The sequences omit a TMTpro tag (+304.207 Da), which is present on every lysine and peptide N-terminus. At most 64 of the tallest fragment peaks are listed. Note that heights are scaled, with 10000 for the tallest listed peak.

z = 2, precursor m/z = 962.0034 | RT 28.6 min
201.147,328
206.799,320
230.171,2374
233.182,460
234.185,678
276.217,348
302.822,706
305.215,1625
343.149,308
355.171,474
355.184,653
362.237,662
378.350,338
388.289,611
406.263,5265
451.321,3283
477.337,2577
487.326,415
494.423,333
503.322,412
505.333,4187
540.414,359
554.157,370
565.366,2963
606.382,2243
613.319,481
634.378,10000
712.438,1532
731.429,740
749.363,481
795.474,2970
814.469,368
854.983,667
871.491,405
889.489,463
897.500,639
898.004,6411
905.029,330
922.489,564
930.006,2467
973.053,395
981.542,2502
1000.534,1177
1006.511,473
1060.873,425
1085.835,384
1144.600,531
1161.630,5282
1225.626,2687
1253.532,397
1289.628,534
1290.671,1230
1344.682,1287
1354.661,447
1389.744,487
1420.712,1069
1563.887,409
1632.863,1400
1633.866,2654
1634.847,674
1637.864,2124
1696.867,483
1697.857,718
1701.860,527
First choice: TVEPM[Oxidation]GEM[Oxidation]FNK (confidence 99%)
Modified residues: oxidation on M5 and oxidation on M8
Formula: C71[13C]14H137N15[15N]4O26S2
Monoisotopic mass: 1921.9775 Da
Precursor error: +7.7 ppm
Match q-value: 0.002
Organism: Mus musculus
Neutral mass: 1921.992 Da
Order not fixed by the main ion series: M5-M8
Identified fragments:
  634.38 b3
  406.26 b1
  505.33 b2
  451.32 y1
  795.47 y4-CH4SO
  565.37 y2
  1225.63 y8-CH4SO
  477.34 a2
  981.54 y6-CH4SO
  930.01 precursor-CH4SO 2+
  606.38 a3
  305.22 cleaved tag
  712.44 y3
  1000.53 b7-CH4SO
  731.43 b4
  1289.63 y8
  1354.66 y9-CH4SO
  487.33 b2-H2O
  871.49 b6-CH4SO
  814.47 b5-CH4SO

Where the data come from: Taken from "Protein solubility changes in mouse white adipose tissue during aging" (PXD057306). Sample organism: Mus musculus. The peptides come from proteins digested with trypsin. Instrument = Q Exactive HF; fragmentation = HCD.